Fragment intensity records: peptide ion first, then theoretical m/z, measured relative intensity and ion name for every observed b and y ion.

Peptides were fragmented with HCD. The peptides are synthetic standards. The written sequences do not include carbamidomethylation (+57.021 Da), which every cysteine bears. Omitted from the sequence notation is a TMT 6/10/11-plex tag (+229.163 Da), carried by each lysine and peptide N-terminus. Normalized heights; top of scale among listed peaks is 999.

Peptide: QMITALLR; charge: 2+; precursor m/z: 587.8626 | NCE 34
(1000.606 166) (b(7)) / (887.522 666) (b(6)) / (817.496 333) (y(7)) / (774.438 500) (b(5))
(703.401 166) (b(4)) / (602.353 166) (b(3)) / (489.269 166) (b(2)) / (358.229 333) (b(1))
(175.119 999) (y(1))

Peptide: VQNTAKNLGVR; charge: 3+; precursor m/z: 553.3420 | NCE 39
(1329.780 30) (y(10)) / (986.631 20) (y(7)) / (742.453 400) (b(10)++) / (692.919 480) (b(9)++)
(672.388 60) (b(4)) / (665.394 410) (y(10)++) / (664.409 180) (b(8)++) / (607.867 390) (b(7)++)
(601.364 120) (y(9)++) / (571.340 120) (b(3)) / (558.336 90) (y(5)) / (550.845 230) (b(6)++)
(544.343 629) (y(8)++) / (493.819 70) (y(7)++) / (458.301 80) (y(6)++) / (457.297 190) (b(2))
(444.293 80) (y(4)) / (331.209 100) (y(3)) / (329.239 320) (b(1)) / (274.187 50) (y(2))
(175.119 999) (y(1))

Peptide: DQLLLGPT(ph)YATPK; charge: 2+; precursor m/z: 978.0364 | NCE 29
(1482.744 30) (b(11)) / (1381.697 20) (b(10)) / (1369.733 20) (y(10)) / (1256.649 50) (y(9))
(1143.565 100) (y(8)) / (1086.543 30) (y(7)) / (869.529 290) (b(6)) / (812.508 619) (b(5))
(808.477 260) (y(5)) / (699.424 539) (b(4)) / (645.413 140) (y(4)) / (586.340 300) (b(3))
(574.376 240) (y(3)) / (473.328 999) (y(2)) / (473.256 160) (b(2)) / (376.276 80) (y(1))
(345.197 170) (b(1))

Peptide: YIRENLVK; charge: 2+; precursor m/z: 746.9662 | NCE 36
(1117.657 250) (b(7)) / (1018.588 80) (b(6)) / (905.504 60) (b(5)) / (831.514 160) (y(5))
(791.461 80) (b(4)) / (702.471 90) (y(4)) / (662.419 130) (b(3)) / (588.428 100) (y(3))
(559.332 110) (b(7)++) / (550.853 80) (y(7)++) / (506.318 140) (b(2)) / (494.311 80) (y(6)++)
(475.344 220) (y(2)) / (393.234 260) (b(1)) / (376.276 999) (y(1))

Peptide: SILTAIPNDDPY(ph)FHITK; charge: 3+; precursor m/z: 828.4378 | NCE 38
(1655.767 20) (y(11)) / (1269.689 120) (b(10)) / (1214.617 130) (y(7)) / (1154.662 50) (b(9))
(947.453 20) (b(14)++) / (874.535 180) (y(5)) / (828.539 909) (b(6)) / (727.466 420) (y(4))
(722.839 30) (y(9)++) / (715.455 999) (b(5)) / (665.326 80) (y(8)++) / (644.418 370) (b(4))
(607.812 819) (y(7)++) / (590.407 629) (y(3)) / (559.286 90) (y(6)++) / (543.370 270) (b(3))
(477.323 939) (y(2)) / (437.771 70) (y(5)++) / (430.286 210) (b(2)) / (376.276 380) (y(1))
(364.237 140) (y(4)++) / (317.202 140) (b(1))

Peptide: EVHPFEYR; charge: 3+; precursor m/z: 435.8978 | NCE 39
(711.346 230) (y(5)) / (614.293 450) (y(4)) / (595.340 130) (b(3)) / (467.225 200) (y(3))
(458.281 689) (b(2)) / (359.213 999) (b(1)) / (356.177 80) (y(5)++) / (346.700 10) (b(4)++)
(338.182 460) (y(2)) / (298.174 30) (b(3)++) / (175.119 180) (y(1))